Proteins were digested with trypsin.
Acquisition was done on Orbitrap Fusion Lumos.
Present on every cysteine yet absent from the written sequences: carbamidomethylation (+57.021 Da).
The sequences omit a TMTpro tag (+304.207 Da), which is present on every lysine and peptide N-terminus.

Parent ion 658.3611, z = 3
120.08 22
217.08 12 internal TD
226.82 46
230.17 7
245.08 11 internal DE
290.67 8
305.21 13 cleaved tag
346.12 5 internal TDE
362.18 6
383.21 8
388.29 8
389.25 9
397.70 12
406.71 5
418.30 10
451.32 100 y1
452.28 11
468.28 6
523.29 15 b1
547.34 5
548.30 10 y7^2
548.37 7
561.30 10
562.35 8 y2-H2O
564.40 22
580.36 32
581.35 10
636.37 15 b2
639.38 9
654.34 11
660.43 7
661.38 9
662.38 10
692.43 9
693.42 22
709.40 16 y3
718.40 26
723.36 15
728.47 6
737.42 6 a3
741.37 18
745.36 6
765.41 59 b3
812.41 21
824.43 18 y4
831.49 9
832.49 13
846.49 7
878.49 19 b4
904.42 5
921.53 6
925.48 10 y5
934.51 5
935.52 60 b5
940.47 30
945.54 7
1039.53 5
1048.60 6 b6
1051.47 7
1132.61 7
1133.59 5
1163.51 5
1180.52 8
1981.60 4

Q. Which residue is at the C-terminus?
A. Lysine (K).

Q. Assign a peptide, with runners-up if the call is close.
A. W(+31.99)LELGLTDEEK (0.90)

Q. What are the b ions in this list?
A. b1, b2, b3, b4, b5 and b6.

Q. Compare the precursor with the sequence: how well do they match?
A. Error in ppm: -1.8 (calculated m/z 658.3623).